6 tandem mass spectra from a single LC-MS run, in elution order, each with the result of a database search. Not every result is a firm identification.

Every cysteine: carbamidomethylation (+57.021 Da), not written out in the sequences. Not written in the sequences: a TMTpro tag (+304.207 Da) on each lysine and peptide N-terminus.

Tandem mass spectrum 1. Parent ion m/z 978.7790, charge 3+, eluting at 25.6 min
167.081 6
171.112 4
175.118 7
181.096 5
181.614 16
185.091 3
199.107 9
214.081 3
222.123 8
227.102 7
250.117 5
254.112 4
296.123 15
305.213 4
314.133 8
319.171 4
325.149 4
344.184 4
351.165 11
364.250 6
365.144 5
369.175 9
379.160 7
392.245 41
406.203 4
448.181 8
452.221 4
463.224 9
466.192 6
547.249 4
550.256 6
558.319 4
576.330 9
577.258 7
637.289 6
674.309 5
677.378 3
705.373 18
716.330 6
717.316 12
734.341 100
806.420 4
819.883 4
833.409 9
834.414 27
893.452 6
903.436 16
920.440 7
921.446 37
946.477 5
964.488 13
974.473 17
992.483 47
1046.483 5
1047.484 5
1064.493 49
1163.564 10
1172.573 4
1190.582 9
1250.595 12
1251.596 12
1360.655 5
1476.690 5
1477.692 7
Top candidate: SPSEESAPTTS(+79.97)PESVSGSVPSSGSSGR
Match confidence: 90%
Alternative assignments: SPSEESAPTT(+79.97)SPESVSGSVPSSGSSGR, 10%
Too few site-determining ions to place the modification firmly.
Formula: C109[13C]7H190N31[15N]2O53P
Monoisotopic mass: 2933.3100 Da
Precursor error: +1.8 ppm
Ion assignments for the first candidate:
175.118 y1
319.171 y3
406.203 y4
463.224 y5
550.256 y6
637.289 y7
734.341 y8
833.409 y9
920.440 y10
1064.493 y12
1163.564 y13
1250.595 y14
1476.690 y16
392.245 b1
576.330 b3
705.373 b4
834.414 b5
921.446 b6
992.483 b7
1190.582 b9
716.330 y8-H2O
717.316 y8-NH3
1046.483 y12-H2O
558.319 b3-H2O
903.436 b6-H2O
974.473 b7-H2O
1172.573 b9-H2O
1360.655 b11-H3PO4
364.250 a1
677.378 a4
806.420 a5
893.452 a6
964.488 a7
167.081 int(PS-H2O)
171.112 int(PT-CO)
181.096 int(PT-H2O)
185.091 int(PS)
199.107 int(PT)
227.102 int(PE)
296.123 int(PSE-H2O)
314.133 int(PSE)
305.213 intact tag
1047.484 y12-H2O M+1
1251.596 y14 M+1
1477.692 y16 M+1

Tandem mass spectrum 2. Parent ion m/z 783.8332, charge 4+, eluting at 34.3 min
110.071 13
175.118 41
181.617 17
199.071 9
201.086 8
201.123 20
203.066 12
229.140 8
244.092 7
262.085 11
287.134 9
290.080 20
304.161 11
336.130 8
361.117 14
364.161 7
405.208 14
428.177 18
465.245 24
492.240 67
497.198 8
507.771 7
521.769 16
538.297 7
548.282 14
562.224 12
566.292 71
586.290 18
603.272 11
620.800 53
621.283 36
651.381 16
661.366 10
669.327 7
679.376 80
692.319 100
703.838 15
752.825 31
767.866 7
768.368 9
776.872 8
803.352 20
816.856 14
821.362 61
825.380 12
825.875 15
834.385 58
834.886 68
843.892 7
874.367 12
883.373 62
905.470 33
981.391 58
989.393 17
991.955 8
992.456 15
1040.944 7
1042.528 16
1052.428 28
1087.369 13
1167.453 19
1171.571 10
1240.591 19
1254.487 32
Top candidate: CTLPEHES(+79.97)PSQDISDACEAESTER
Match confidence: 99%
Alternative assignments: nothing close
Formula: C116[13C]7H196N33[15N]2O54PS2
Monoisotopic mass: 3131.3021 Da
Precursor error: +0.5 ppm
Ion assignments:
175.118 y1
304.161 y2
405.208 y3
492.240 y4
621.283 y5
692.319 y6
821.362 y7
981.391 y8
1052.428 y9
1167.453 y10
1254.487 y11
465.245 b1
566.292 b2
679.376 b3
905.470 b5
1042.528 b6
521.769 b6++
1171.571 b7
586.290 b7++
883.373 b12++
1040.944 b15++
287.134 y2-NH3
603.272 y5-H2O
803.352 y7-H2O
548.282 b2-H2O
661.366 b3-H2O
1240.591 b8-H3PO4
620.800 b8-H3PO4++
669.327 b9-H3PO4++
752.825 b10-H2O++
776.872 b11-H3PO4++
816.856 b11-H2O++
834.385 b12-H3PO4++
874.367 b12-H2O++
991.955 b15-H3PO4++
538.297 a2
651.381 a3
201.086 int(EA)
201.123 int(IS)
203.066 int(SD)
244.092 int(QD)
262.085 int(CE-CO)
290.080 int(CE)
361.117 int(ACE)
364.161 int(PEH)
428.177 int(PSQD)
110.071 imm H
834.886 b12-H3PO4++ M+1
992.456 b15-H3PO4++ M+1

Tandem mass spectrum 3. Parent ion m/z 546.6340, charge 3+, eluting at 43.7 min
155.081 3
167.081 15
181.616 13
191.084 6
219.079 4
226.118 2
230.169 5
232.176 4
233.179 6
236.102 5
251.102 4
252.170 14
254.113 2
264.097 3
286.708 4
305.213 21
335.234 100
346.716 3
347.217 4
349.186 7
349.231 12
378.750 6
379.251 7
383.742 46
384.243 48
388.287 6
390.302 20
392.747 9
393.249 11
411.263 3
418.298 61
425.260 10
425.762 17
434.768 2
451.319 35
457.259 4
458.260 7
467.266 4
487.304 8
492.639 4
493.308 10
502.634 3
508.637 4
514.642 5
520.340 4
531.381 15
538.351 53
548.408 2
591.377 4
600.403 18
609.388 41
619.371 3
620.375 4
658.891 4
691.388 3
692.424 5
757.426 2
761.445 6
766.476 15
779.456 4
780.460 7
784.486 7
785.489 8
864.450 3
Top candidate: ILS(+79.97)PSM(+15.99)ASK
Match confidence: 99%
Alternative assignments: nothing close
Formula: C56[13C]14H123N12[15N]4O23PS
Monoisotopic mass: 1636.8756 Da
Precursor error: +2.8 ppm
Ion assignments:
451.319 y1
538.351 y2
609.388 y3
418.298 b1
531.381 b2
520.340 y2-H2O
591.377 y3-H2O
692.424 y4-CH4SO
779.456 y5-CH4SO
600.403 b3-H3PO4
784.486 b5-H3PO4
864.450 b5-H2O
390.302 a1
305.213 intact tag

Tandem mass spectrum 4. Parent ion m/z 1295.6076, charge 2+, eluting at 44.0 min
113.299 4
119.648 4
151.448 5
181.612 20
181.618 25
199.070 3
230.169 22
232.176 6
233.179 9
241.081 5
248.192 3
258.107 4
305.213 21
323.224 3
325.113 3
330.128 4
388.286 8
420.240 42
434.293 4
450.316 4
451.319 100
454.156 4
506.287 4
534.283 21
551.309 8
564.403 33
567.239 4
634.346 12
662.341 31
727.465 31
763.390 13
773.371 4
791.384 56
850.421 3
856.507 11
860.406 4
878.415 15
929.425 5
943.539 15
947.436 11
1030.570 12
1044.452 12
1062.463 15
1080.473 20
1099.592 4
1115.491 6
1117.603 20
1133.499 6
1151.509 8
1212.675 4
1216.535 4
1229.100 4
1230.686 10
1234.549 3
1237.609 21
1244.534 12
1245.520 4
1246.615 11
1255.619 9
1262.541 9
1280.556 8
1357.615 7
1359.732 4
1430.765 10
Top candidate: DNQESS(+79.97)DAELSSSEYIK
Match confidence: 95%
Alternative assignments: nothing close
Formula: C93[13C]14H171N22[15N]4O45P
Monoisotopic mass: 2589.1980 Da
Precursor error: +1.0 ppm
Ion assignments:
451.319 y1
564.403 y2
727.465 y3
856.507 y4
943.539 y5
1030.570 y6
1117.603 y7
1230.686 y8
1359.732 y9
1430.765 y10
420.240 b1
534.283 b2
662.341 b3
791.384 b4
878.415 b5
434.293 y1-NH3
1099.592 y7-H2O
1212.675 y8-H2O
773.371 b4-H2O
860.406 b5-H2O
947.436 b6-H3PO4
1062.463 b7-H3PO4
1133.499 b8-H3PO4
1262.541 b9-H3PO4
506.287 a2
634.346 a3
763.390 a4
850.421 a5
1246.615 precursor-H3PO4++
258.107 int(QE)
305.213 intact tag

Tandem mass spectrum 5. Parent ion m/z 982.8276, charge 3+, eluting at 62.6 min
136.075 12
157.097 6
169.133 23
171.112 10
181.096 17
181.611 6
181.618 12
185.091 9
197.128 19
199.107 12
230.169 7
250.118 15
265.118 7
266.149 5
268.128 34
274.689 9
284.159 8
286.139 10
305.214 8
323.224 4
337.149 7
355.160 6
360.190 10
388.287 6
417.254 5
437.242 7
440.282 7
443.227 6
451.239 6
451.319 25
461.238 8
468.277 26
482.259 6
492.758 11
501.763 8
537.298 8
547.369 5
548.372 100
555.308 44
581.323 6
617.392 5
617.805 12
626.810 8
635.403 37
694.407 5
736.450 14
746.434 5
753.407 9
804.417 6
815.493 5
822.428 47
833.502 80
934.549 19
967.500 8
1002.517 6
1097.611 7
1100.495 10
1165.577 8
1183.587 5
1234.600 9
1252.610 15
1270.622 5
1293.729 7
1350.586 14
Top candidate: YSPTS(+79.97)PTYSPTSPVYTPTSPK
Match confidence: 98%
Alternative assignments: nothing close
Formula: C119[13C]14H203N24[15N]4O44P
Monoisotopic mass: 2945.4597 Da
Precursor error: +0.4 ppm
Ion assignments:
451.319 y1
548.372 y2
274.689 y2++
635.403 y3
736.450 y4
833.502 y5
417.254 y5++
934.549 y6
1097.611 y7
1293.729 y9
468.277 b1
555.308 b2
753.407 b4
617.392 y3-H2O
815.493 y5-H2O
537.298 b2-H2O
822.428 b5-H3PO4
1100.495 b7-H2O
1183.587 b8-H3PO4
1270.622 b9-H3PO4
1350.586 b9-H2O
440.282 a1
157.097 int(SP-CO)
169.133 int(PV-CO)
171.112 int(PT-CO)
181.096 int(PT-H2O)
185.091 int(SP)
197.128 int(PV)
199.107 int(PT)
265.118 int(TY)
266.149 int(SPV-H2O)
268.128 int(SPT-H2O)
284.159 int(SPV)
286.139 int(SPT)
360.190 int(PVY)
461.238 int(PVYT)
482.259 int(PTSPV)
136.075 imm Y
305.214 intact tag

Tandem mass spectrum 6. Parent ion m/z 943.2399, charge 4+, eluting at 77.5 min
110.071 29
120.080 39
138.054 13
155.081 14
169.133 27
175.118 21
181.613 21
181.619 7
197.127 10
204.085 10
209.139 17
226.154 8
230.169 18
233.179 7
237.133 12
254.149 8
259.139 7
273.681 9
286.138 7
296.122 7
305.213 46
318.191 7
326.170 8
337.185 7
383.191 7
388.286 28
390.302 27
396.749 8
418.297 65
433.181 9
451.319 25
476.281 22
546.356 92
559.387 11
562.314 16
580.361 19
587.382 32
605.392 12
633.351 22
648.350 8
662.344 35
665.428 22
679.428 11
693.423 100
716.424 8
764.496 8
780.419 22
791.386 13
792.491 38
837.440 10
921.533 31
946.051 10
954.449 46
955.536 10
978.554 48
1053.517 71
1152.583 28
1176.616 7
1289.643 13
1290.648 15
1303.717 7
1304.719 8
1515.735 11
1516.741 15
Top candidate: IQFVEGPVEPGKPTS(+79.97)PEHVVYEGETVTR
Match confidence: 75%
Alternative assignments: IQFVEGPVEPGKPT(+79.97)SPEHVVYEGETVTR, 20%
Too few site-determining ions to place the modification firmly.
Ion assignments for the first candidate:
175.118 y1
476.281 y4
662.344 y6
791.386 y7
954.449 y8
1053.517 y9
1152.583 y10
1289.643 y11
1515.735 y13
418.297 b1
546.356 b2
693.423 b3
792.491 b4
921.533 b5
978.554 b6
1303.717 b9
1176.616 b16++
259.139 y2-NH3
390.302 a1
665.428 a3
764.496 a4
155.081 int(GP)
169.133 int(PV-CO)
197.127 int(PV)
209.139 int(HV-CO)
237.133 int(HV)
254.149 int(GPV)
286.138 int(VEG)
326.170 int(PVE)
383.191 int(VEGP)
587.382 int(PGK)
716.424 int(EPGK)
110.071 imm H
120.080 imm F
305.213 intact tag
1290.648 y11 M+1
1304.719 b9 M+1
1516.741 y13 M+1

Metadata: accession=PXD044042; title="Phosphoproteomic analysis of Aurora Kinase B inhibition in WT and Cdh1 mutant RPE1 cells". Sample species: Homo sapiens. For digestion, trypsin was used. Data were collected with HCD fragmentation on Orbitrap Eclipse.